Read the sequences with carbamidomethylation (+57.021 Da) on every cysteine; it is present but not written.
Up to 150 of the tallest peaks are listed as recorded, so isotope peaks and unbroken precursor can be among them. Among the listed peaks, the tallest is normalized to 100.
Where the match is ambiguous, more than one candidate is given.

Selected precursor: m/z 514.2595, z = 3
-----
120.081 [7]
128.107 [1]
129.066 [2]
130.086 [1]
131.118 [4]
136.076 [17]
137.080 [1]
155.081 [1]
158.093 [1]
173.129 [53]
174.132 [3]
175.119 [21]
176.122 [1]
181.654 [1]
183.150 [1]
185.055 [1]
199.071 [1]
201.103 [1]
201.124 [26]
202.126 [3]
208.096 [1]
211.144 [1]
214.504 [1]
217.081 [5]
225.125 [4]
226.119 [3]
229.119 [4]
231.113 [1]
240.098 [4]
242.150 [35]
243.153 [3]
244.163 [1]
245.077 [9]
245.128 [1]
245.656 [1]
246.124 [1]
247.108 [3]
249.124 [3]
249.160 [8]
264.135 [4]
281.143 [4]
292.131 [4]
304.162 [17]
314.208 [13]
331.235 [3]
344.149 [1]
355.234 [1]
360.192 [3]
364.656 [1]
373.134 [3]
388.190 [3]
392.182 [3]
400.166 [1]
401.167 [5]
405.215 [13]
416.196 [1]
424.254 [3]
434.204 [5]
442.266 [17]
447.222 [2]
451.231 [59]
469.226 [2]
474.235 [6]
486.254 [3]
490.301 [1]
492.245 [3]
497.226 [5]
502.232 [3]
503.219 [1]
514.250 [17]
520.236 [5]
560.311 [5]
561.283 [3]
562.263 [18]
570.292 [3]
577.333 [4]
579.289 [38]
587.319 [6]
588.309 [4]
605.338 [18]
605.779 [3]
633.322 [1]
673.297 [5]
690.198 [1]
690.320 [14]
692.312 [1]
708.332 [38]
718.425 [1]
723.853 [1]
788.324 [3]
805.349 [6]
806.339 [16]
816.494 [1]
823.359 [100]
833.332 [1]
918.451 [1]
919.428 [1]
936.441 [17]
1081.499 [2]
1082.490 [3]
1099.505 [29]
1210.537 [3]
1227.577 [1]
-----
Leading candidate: SIIQYIDEQFER
Conf.: high
Monoisotopic mass: 1539.7569 Da
Error: -0.2 ppm
Intensity explained: 80%
Backbone bonds with an ion: 10 of 11
Observed mass: 1539.757 Da
Stretches of unproven order: S1-I2
Peak assignments: 120.081: immonium F; 136.076: immonium Y; 137.080: immonium Y isotope; 158.093: y(1)-NH3; 173.129: a(2); 174.132: a(2) isotope; 175.119: y(1); 176.122: y(1) isotope; 201.124: b(2); 202.126: b(2) isotope; 217.081: internal DE-CO; 226.119: y(3)^2; 229.119: internal ID; 242.150: internal IQ; 243.153: internal IQ isotope; 245.077: internal DE; 264.135: internal QY-CO; 281.143: y(4)-H2O^2; 292.131: internal QY; 304.162: y(2); 314.208: b(3); 355.234: internal IIQ; 373.134: internal DEQ; 392.182: internal YID; 405.215: internal IQY; 424.254: b(4)-H2O; 434.204: y(3)-NH3; 442.266: b(4); 451.231: y(3); 561.283: y(4)-H2O; 562.263: y(4)-NH3; 579.289: y(4); 587.319: b(5)-H2O; 588.309: b(5)-NH3; 605.779: y(9)-NH3^2; 690.320: y(5)-H2O; 708.332: y(5); 805.349: y(6)-H2O; 806.339: y(6)-NH3; 823.359: y(6); 936.441: y(7); 1081.499: y(8)-H2O; 1082.490: y(8)-NH3; 1099.505: y(8); 1210.537: y(9)-NH3; 1227.577: y(9)

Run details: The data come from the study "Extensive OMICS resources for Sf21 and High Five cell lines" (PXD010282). Species in the dataset: Spodoptera frugiperda and Trichoplusia ni. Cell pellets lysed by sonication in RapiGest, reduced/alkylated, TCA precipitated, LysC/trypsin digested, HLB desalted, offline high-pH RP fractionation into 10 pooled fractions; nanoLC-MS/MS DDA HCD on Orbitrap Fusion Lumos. Sample details: strain: High Five; material: cells; extract: tryptic peptides, high pH reversed-phase prefractionated; method: MaxQuant Andromeda peak list, HCD FTMS. Proteins were cut into peptides with trypsin. These are deconvoluted peaks, so an ion of higher charge, the precursor included, can appear at its 1+ m/z.